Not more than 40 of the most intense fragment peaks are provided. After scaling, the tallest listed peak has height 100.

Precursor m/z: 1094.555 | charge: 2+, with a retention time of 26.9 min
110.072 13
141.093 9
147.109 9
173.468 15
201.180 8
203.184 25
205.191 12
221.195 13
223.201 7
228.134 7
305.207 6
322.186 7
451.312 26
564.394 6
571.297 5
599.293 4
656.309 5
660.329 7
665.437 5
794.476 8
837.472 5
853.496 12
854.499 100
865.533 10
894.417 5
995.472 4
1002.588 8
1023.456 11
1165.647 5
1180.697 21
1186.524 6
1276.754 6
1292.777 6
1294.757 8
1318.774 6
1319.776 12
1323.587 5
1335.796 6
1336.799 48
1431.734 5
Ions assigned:
y1	451.312
imm(H)	110.072
b9	1023.456
y5	865.533
y6	1002.588
b2	228.134
b10	1186.524
y2	564.394
a5	571.297
y3	665.437
b6	656.309
b8	894.417
y9	1431.734
b11	1323.587
y7	1165.647
b5	599.293
Best hit: LNFSHGTHEYHAETIK(itraq8), very high, 99%
Modifications: an iTRAQ 8-plex tag on K16 | Formula: C91[13C]7H146N27[15N]O29 | Bond coverage: 11 of 15 | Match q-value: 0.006 | Organism: Sus scrofa

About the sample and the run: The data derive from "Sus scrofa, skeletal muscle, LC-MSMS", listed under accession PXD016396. The origin of the sample is Sus scrofa domesticus. Sample conditions: run type: fraction series; strain: Duroc x Landrace x Large White crossbred; material: longissimus dorsi skeletal muscle; multiplexed diets: control (1.31% lysine), lysine deficiency (0.83% lysine), lysine rescue, pooled reference; fraction: 12. Proteins were subjected to digestion with trypsin. Fragmentation: HCD; instrument: Orbitrap Fusion.